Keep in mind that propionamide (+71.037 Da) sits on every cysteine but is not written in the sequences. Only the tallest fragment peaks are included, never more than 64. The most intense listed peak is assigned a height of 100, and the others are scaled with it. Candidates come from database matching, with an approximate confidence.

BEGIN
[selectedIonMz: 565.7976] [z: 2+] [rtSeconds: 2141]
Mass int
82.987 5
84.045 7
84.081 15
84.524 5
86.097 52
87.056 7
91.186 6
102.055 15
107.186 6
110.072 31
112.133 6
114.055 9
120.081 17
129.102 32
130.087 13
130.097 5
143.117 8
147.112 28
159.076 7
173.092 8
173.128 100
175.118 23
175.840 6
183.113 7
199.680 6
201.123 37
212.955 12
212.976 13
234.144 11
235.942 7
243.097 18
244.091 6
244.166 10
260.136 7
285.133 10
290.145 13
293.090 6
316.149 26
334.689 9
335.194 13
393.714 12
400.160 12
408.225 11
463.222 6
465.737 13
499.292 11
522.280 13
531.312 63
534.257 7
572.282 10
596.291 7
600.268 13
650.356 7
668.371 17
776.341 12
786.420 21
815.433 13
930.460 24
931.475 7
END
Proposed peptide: SLDFHPVTSK [very high, 99%]
PTMs: none | Calculated monoisotopic mass: 1129.5768 Da | Mass error: +3.4 ppm | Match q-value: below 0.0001 | Species: Bos taurus | Measured neutral mass: 1129.581 Da
Peak labels: 84.081 [Imm-K-NH3] | 86.097 [Imm-L/I] | 110.072 [Imm-H] | 120.081 [Imm-F] | 129.102 [y1-H2O] | 130.087 [y1-NH3] | 147.112 [y1] | 173.128 [a2] | 183.113 [b2-H2O] | 201.123 [b2] | 234.144 [y2] | 285.133 [internal FH] | 316.149 [b3] | 334.689 [y6++] | 335.194 [y3] | 400.160 [internal DFH] | 408.225 [y7++] | 463.222 [b4] | 465.737 [y8++] | 522.280 [y9++] | 531.312 [y5] | 572.282 [a5] | 600.268 [b5] | 650.356 [y6-H2O] | 668.371 [y6] | 815.433 [y7] | 930.460 [y8]

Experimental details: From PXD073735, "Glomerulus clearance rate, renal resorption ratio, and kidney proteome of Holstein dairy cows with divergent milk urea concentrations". This one is from Bos taurus. The peptides result from digestion with trypsin. For these measurements the instrument was Q Exactive HF.